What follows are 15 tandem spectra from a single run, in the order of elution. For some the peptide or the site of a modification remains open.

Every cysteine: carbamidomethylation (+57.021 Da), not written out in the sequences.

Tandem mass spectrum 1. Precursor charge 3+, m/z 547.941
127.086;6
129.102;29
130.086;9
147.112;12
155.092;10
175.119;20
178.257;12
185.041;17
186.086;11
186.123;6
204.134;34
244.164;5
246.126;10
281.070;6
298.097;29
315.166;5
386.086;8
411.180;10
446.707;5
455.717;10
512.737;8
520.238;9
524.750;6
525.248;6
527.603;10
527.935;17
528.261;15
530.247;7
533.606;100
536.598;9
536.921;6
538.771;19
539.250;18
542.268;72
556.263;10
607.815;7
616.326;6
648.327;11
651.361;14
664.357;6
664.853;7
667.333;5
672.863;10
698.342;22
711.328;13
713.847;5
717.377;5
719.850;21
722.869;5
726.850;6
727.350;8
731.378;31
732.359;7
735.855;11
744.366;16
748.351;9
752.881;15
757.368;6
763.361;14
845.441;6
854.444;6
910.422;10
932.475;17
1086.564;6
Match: HCIQK[+43.0058]SQERVEGK
How sure: very likely
Molecular formula: C66H112N24O23S; Source protein: Argininosuccinate synthase (Ass1, P16460)
Peak assignments:
| m/z | ion |
|---|---|
| 147.112 | y1+ |
| 204.134 | y2+ |
| 717.377 | y6+ |
| 845.441 | y7+ |
| 932.475 | y8+ |
| 616.326 | y10++ |
| 672.863 | y11++ |
| 752.881 | y12++ |
| 298.097 | b2+ |
| 411.180 | b3+ |
| 539.250 | b4+ |
| 719.850 | b11++ |
| 748.351 | b12++ |
| 129.102 | y1-H2O+ |
| 130.086 | y1-NH3+ |
| 186.123 | y2-H2O+ |
| 315.166 | y3-H2O+ |
| 1086.564 | y9-NH3+ |
| 607.815 | y10-NH3++ |
| 664.357 | y11-NH3++ |
| 744.366 | y12-NH3++ |
| 711.328 | b11-NH3++ |
| 542.268 | prec-NH3+++ |
| 664.853 | y11-NH3++ isotope |

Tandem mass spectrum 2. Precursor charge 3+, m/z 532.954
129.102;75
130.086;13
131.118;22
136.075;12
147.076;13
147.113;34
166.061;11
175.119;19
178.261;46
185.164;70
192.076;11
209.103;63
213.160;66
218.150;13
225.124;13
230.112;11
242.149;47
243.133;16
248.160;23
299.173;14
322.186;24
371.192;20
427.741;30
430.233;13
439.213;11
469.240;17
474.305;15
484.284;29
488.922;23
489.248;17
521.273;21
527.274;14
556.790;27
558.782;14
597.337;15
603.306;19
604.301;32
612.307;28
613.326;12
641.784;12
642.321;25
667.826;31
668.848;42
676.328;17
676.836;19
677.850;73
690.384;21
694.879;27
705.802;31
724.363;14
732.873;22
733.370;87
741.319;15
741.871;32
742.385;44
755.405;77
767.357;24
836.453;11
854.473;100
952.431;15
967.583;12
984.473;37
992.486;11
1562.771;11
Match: IQELKGSQDKHAEL with an M+1 precursor
How sure: near certain
Molecular formula: C68H114N20O24; Source protein: Pyrethroid hydrolase Ces2a (Ces2a, Q8QZR3)
Peak assignments:
| m/z | ion |
|---|---|
| 469.240 | y4+ |
| 597.337 | y5+ |
| 299.173 | y5++ |
| 984.473 | y9+ |
| 556.790 | y10++ |
| 613.326 | y11++ |
| 677.850 | y12++ |
| 741.871 | y13++ |
| 242.149 | b2+ |
| 371.192 | b3+ |
| 484.284 | b4+ |
| 732.873 | b13++ |
| 243.133 | y2-H2O+ |
| 668.848 | y12-H2O++ |
| 733.370 | y13-NH3++ |
| 225.124 | b2-NH3+ |
| 724.363 | b13-NH3++ |

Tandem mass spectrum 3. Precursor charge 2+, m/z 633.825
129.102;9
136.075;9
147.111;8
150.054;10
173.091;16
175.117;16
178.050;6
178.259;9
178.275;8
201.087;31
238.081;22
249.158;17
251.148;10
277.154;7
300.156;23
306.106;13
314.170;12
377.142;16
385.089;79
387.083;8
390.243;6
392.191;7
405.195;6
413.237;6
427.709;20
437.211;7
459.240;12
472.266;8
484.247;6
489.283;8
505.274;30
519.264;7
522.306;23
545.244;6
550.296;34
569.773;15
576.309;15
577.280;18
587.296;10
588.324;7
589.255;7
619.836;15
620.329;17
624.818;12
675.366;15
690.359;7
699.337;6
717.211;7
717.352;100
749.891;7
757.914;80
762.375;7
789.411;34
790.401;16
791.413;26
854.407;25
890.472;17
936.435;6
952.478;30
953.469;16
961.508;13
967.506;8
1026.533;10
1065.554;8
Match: IGELHPDDRSK
How sure: near certain
Molecular formula: C53H87N17O19; Source protein: Cytochrome b5 (Cyb5a, P56395); Termini: one end was not made by the enzyme
Peak assignments:
| m/z | ion |
|---|---|
| 147.111 | y1+ |
| 390.243 | y3+ |
| 505.274 | y4+ |
| 717.352 | y6+ |
| 854.407 | y7+ |
| 427.709 | y7++ |
| 967.506 | y8+ |
| 484.247 | y8++ |
| 577.280 | y10++ |
| 300.156 | b3+ |
| 413.237 | b4+ |
| 550.296 | b5+ |
| 762.375 | b7+ |
| 129.102 | y1-H2O+ |
| 699.337 | y6-H2O+ |
| 624.818 | prec-H2O++ |
| 437.211 | int(GELH) |

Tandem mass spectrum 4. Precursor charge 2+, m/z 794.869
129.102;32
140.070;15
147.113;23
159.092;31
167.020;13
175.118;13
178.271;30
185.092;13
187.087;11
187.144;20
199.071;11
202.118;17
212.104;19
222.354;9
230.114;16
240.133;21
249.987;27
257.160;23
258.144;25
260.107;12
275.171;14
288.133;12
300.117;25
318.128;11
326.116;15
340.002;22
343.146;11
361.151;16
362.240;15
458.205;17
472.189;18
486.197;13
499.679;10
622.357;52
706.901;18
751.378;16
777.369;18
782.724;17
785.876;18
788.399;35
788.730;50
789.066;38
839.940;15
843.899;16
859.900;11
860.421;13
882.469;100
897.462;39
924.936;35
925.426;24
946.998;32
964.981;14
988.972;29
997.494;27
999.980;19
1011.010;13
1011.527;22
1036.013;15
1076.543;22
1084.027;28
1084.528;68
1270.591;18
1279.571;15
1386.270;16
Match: ESTWSDPYPYSKK with an M+1 precursor
How sure: near certain
Molecular formula: C73H102N16O24
Peak assignments:
| m/z | ion |
|---|---|
| 147.113 | y1+ |
| 362.240 | y3+ |
| 622.357 | y5+ |
| 882.469 | y7+ |
| 997.494 | y8+ |
| 1084.528 | y9+ |
| 318.128 | b3+ |
| 129.102 | y1-H2O+ |
| 199.071 | b2-H2O+ |
| 300.117 | b3-H2O+ |
| 486.197 | b4-H2O+ |
| 159.092 | immonium W |

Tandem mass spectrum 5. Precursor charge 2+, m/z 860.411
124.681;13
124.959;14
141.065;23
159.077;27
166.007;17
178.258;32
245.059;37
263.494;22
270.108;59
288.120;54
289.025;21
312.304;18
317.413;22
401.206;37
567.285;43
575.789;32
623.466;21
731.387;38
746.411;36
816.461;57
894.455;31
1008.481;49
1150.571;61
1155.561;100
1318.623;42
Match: GTELYFNYGNRQEK with an M+1 precursor
How sure: near certain
Molecular formula: C76H111N21O25; Source protein: Macrophage mannose receptor 1 (Mrc1, Q61830)
Peak assignments:
| m/z | ion |
|---|---|
| 731.387 | y6+ |
| 894.455 | y7+ |
| 1008.481 | y8+ |
| 1155.561 | y9+ |
| 1318.623 | y10+ |
| 159.077 | b2+ |
| 288.120 | b3+ |
| 401.206 | b4+ |
| 141.065 | b2-H2O+ |
| 270.108 | b3-H2O+ |

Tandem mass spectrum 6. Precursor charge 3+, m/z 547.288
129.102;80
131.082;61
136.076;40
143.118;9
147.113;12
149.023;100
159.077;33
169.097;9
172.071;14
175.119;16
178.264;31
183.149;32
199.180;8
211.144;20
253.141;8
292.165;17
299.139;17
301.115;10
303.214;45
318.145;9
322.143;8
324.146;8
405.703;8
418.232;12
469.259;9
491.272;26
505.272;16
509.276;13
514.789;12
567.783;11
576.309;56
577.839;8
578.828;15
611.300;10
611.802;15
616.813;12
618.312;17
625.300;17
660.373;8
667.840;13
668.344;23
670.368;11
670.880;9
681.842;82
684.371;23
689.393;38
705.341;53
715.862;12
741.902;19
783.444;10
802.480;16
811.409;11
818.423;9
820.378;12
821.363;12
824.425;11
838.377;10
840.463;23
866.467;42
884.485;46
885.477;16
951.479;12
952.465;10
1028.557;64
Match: NGEWHTIILASDKR
How sure: near certain
Molecular formula: C72H114N22O22; Termini: one end was not made by the enzyme
Peak assignments:
| m/z | ion |
|---|---|
| 175.119 | y1+ |
| 303.214 | y2+ |
| 505.272 | y4+ |
| 253.141 | y4++ |
| 576.309 | y5+ |
| 689.393 | y6+ |
| 802.480 | y7+ |
| 670.368 | y11++ |
| 509.276 | y13+++ |
| 172.071 | b2+ |
| 301.115 | b3+ |
| 838.377 | b7+ |
| 951.479 | b8+ |
| 820.378 | b7-H2O+ |
| 821.363 | b7-NH3+ |

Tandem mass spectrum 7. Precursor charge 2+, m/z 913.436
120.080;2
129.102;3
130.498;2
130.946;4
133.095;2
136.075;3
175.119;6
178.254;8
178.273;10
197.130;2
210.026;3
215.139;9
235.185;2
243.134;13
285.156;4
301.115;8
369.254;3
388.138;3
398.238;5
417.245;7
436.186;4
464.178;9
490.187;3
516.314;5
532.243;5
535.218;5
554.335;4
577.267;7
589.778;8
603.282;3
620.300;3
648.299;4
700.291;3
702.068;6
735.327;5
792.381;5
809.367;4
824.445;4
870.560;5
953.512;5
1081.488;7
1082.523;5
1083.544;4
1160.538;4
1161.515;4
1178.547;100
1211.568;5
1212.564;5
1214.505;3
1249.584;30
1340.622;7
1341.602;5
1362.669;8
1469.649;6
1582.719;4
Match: EIIEEEEEINYMKR with an M+1 precursor
How sure: near certain
Molecular formula: C78H125N19O29S; Source protein: Iodotyrosine deiodinase 1 (Iyd, Q9DCX8)
Peak assignments:
| m/z | ion |
|---|---|
| 175.119 | y1+ |
| 824.445 | y6+ |
| 1082.523 | y8+ |
| 1211.568 | y9+ |
| 1340.622 | y10+ |
| 1469.649 | y11+ |
| 735.327 | y11++ |
| 1582.719 | y12+ |
| 243.134 | b2+ |
| 215.139 | a2+ |
| 136.075 | immonium Y |
| 1212.564 | y9+ isotope |

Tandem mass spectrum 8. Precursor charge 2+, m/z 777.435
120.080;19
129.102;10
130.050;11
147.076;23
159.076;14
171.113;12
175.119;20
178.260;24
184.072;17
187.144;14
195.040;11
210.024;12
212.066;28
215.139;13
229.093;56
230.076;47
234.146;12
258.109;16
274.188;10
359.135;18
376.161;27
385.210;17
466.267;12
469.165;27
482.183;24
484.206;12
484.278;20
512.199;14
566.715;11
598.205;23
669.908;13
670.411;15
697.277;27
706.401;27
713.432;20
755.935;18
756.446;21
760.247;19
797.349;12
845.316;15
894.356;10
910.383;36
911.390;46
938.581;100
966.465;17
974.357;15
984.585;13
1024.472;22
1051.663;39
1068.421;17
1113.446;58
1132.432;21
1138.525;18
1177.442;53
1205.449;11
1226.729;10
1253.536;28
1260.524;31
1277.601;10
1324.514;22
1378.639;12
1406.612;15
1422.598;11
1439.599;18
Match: [+43.0058]-VGQEIEVRPGIVSK
How sure: long shot
Peak assignments:
| m/z | ion |
|---|---|
| 234.146 | y2+ |
| 984.585 | y9+ |
| 1226.729 | y11+ |
| 706.401 | y13++ |
| 129.102 | y1-H2O+ |
| 484.278 | y9-NH3++ |

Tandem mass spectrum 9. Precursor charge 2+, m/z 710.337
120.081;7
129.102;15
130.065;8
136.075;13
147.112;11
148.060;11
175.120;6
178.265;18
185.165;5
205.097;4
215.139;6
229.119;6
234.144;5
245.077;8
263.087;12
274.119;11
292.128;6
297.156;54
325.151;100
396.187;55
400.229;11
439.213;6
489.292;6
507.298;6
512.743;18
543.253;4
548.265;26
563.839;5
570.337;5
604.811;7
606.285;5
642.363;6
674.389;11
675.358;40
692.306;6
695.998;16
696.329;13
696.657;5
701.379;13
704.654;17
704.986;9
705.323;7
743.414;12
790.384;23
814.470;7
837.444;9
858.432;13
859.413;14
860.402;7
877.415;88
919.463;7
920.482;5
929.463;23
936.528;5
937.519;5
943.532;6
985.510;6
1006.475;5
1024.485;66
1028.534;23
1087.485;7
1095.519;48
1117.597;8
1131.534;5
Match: GN[-17.0265]GIAFSDGERWK
How sure: likely
Peak assignments:
| m/z | ion |
|---|---|
| 147.112 | y1+ |
| 489.292 | y3+ |
| 675.358 | y5+ |
| 790.384 | y6+ |
| 877.415 | y7+ |
| 439.213 | y7++ |
| 1024.485 | y8+ |
| 512.743 | y8++ |
| 1095.519 | y9+ |
| 548.265 | y9++ |
| 604.811 | y10++ |
| 325.151 | b4+ |
| 396.187 | b5+ |
| 543.253 | b6+ |
| 1087.485 | b11+ |
| 129.102 | y1-H2O+ |
| 859.413 | y7-H2O+ |
| 1006.475 | y8-H2O+ |
| 297.156 | a4+ |
| 120.081 | immonium F |

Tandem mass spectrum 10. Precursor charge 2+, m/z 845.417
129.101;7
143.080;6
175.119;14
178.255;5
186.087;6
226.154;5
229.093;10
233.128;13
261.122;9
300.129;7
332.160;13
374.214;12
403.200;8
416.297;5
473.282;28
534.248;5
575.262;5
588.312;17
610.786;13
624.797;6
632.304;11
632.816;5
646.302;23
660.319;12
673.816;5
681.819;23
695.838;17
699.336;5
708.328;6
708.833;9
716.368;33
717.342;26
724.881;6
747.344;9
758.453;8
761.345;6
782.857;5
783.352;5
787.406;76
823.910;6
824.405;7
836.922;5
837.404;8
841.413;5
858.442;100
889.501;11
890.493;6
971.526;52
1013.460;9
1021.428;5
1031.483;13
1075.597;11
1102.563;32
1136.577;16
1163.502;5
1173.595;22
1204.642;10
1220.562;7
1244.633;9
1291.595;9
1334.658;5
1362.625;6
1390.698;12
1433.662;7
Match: [+43.0058]-ANAGEESVMNLDKLR
How sure: likely
Peak assignments:
| m/z | ion |
|---|---|
| 175.119 | y1+ |
| 416.297 | y3+ |
| 758.453 | y6+ |
| 889.501 | y7+ |
| 1075.597 | y9+ |
| 1204.642 | y10+ |
| 1390.698 | y12+ |
| 229.093 | b2+ |
| 300.129 | b3+ |
| 971.526 | y8-NH3+ |

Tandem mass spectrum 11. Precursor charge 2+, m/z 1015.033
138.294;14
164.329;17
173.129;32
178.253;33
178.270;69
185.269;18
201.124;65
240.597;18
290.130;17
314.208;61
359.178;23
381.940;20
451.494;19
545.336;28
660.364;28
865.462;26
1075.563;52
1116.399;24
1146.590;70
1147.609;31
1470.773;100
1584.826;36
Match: TVLMNPNIASVQTN[+0.9840]EVGLK
How sure: very likely
Molecular formula: C87H149N23O30S; Source protein: Carbamoyl-phosphate synthase [ammonia], mitochondrial (Cps1, Q8C196)
Peak assignments:
| m/z | ion |
|---|---|
| 545.336 | y5+ |
| 660.364 | y6+ |
| 1075.563 | y10+ |
| 1146.590 | y11+ |
| 1470.773 | y14+ |
| 1584.826 | y15+ |
| 201.124 | b2+ |
| 314.208 | b3+ |
| 865.462 | b8-H2O+ |
| 173.129 | a2+ |
| 359.178 | int(LMN) |

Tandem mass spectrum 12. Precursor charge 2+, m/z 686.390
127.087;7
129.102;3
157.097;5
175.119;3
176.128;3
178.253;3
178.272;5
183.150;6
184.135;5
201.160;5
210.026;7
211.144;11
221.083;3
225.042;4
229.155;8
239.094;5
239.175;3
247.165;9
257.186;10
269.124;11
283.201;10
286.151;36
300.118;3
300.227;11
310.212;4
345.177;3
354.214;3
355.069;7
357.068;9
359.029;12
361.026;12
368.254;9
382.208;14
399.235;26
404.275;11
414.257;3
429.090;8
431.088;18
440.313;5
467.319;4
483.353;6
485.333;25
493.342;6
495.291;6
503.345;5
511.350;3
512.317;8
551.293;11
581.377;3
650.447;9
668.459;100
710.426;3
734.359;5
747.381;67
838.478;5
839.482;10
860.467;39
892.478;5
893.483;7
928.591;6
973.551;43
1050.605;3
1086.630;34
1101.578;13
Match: NK[+43.0058]LILPGLMSSR
How sure: long shot
Close rivals: [+43.0058]-NKLILPGLMSSR, long shot
These differ only in where the modification sits.
Peak assignments, taking the likeliest candidate:
| m/z | ion |
|---|---|
| 175.119 | y1+ |
| 747.381 | y7+ |
| 860.467 | y8+ |
| 973.551 | y9+ |
| 1086.630 | y10+ |
| 286.151 | b2+ |
| 399.235 | b3+ |
| 512.317 | b4+ |
| 269.124 | b2-NH3+ |
| 382.208 | b3-NH3+ |
| 495.291 | b4-NH3+ |

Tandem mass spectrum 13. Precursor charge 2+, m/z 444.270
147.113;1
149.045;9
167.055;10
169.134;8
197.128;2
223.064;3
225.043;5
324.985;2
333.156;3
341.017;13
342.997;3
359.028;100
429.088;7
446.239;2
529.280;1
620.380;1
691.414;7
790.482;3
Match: PVAFNLVK
How sure: very likely
Molecular formula: C43H70N10O10; Source protein: SEC14-like protein 4 (Sec14l4, Q8R0F9); Termini: one end was not made by the enzyme
Peak assignments:
| m/z | ion |
|---|---|
| 147.113 | y1+ |
| 620.380 | y5+ |
| 691.414 | y6+ |
| 790.482 | y7+ |
| 197.128 | b2+ |
| 529.280 | b5+ |
| 169.134 | a2+ |

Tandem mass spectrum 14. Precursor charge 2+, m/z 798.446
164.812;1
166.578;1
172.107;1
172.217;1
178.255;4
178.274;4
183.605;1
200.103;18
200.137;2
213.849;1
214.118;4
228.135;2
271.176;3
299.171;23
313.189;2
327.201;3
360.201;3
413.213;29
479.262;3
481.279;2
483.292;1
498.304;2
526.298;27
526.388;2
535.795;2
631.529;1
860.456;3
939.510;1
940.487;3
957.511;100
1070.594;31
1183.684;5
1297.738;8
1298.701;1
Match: [+43.0058]-GVVNILPGSGSLVGQR
How sure: toss-up
Peak assignments:
| m/z | ion |
|---|---|
| 360.201 | y3+ |
| 860.456 | y9+ |
| 957.511 | y10+ |
| 479.262 | y10++ |
| 1070.594 | y11+ |
| 535.795 | y11++ |
| 1183.684 | y12+ |
| 200.103 | b2+ |
| 299.171 | b3+ |
| 413.213 | b4+ |
| 526.298 | b5+ |
| 939.510 | y10-H2O+ |
| 940.487 | y10-NH3+ |
| 172.107 | a2+ |
| 271.176 | a3+ |
| 498.304 | a5+ |
| 200.137 | int(NI-CO) |
| 214.118 | int(VN) |
| 228.135 | int(NI) |
| 313.189 | int(VVN) |
| 327.201 | int(VNI) |

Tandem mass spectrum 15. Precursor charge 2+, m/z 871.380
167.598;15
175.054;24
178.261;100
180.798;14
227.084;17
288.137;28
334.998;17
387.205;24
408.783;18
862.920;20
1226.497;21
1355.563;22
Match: [+43.0058]-MIVECVMNNATCTR
How sure: toss-up
Peak assignments:
| m/z | ion |
|---|---|
| 1226.497 | y10+ |
| 1355.563 | y11+ |
| 175.054 | b1+ |
| 288.137 | b2+ |
| 387.205 | b3+ |

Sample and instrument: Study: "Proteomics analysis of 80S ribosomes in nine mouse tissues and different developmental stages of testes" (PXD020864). Taxon: Mus musculus. The study profiles the protein composition of 80S monosomes purified from nine adult mouse tissues to look for tissue-specific ribosome heterogeneity. It also profiles testes at 1, 2, 3 and 4 weeks after birth to follow ribosome composition during testis development. Conditions of this sample: material: liver; time: adult; extract: 80S ribosome (monosome) proteins. The peptides come from proteins digested with trypsin. Fragmentation by HCD; spectra measured on Orbitrap Fusion Lumos.